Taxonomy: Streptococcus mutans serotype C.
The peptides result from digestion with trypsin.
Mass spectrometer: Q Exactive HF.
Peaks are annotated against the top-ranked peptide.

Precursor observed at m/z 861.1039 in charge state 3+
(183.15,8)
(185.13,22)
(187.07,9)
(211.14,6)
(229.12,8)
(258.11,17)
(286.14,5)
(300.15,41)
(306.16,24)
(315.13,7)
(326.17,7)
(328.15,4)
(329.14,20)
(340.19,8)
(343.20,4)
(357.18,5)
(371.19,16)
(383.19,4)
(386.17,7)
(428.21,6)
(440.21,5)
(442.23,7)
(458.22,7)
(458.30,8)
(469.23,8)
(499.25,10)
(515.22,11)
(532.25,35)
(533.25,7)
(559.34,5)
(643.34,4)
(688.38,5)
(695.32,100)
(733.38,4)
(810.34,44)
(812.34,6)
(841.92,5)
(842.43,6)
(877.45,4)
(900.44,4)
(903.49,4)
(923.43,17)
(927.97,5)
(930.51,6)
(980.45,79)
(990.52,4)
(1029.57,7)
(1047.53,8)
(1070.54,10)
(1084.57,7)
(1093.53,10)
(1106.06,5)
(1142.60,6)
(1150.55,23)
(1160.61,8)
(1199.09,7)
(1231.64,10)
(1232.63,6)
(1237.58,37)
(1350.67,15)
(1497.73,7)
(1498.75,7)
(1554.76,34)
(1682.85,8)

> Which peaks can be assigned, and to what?
306.16 -> y2 +MR; 532.25 -> y4 +PE; 695.32 -> y5 +Y; 810.34 -> y6 +D; 923.43 -> y7 +I; 980.45 -> y8 +G; 1093.53 -> y9 +L; 1150.55 -> y10 +G; 1237.58 -> y11 +S; 1350.67 -> y12 +L; 1497.73 -> y13 +F; 1554.76 -> y14 +G; 1682.85 -> y15 +K; 841.92 -> y15 2+; 877.45 -> y16 2+ +A; 927.97 -> y17 2+ +T; 1070.54 -> y20 2+ +GLD; 1106.06 -> y21 2+ +A; 1199.09 -> y23 2+ +DA; 185.13 -> b2 +AI; 300.15 -> b3 +D; 371.19 -> b4 +A; 442.23 -> b5 +A; 499.25 -> b6 +G; 1084.57 -> b12; 515.22 -> y4-NH3; 343.20 -> a4; 187.07 -> internal-DA; 229.12 -> internal-ID; 258.11 -> internal-DAA; 286.14 -> internal-GLD; 315.13 -> internal-DAAG; 357.18 -> internal-AGLD; 842.43 -> y15 2+ M+1

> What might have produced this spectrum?
AIDAAGLDTAKGFLSGLGIDYPEMR
Conf.: 99%